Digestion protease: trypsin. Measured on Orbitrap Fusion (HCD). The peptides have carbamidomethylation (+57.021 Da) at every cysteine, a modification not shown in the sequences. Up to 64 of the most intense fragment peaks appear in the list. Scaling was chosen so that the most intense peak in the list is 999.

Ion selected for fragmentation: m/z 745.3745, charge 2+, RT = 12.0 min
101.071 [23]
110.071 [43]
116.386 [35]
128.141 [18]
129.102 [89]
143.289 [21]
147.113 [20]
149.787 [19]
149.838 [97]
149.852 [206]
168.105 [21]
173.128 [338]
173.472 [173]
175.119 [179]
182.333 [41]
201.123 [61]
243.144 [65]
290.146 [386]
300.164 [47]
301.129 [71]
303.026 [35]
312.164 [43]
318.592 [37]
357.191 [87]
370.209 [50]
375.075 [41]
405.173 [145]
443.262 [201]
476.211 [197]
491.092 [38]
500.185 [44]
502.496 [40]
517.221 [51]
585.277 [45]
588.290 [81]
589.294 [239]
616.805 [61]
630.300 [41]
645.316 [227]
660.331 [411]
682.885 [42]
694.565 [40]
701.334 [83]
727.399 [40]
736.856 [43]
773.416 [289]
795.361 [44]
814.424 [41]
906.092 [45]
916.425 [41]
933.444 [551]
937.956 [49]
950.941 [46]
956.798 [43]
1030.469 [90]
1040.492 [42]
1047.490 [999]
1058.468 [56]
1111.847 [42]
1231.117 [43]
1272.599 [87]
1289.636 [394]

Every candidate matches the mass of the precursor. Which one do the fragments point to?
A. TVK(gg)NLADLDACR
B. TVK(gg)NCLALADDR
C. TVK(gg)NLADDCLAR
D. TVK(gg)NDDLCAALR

Answer: B

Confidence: 0.99
Fragment assignments:
  175.119 y1 +R
  290.146 y2 +D
  405.173 y3 +D
  476.211 y4 +A
  589.294 y5 +L
  660.331 y6 +A
  773.416 y7 +L
  933.444 y8 +C
  1047.490 y9 +N
  1289.636 y10 +K(gg)
  645.316 y10++
  201.123 b2 +TV
  443.262 b3 +K(gg)
  916.425 y8-NH3
  1030.469 y9-NH3
  1272.599 y10-NH3
  173.128 a2
  736.856 precursor-NH3++
  357.191 int K(gg)N
  517.221 int K(gg)NC
  630.300 int K(gg)NCL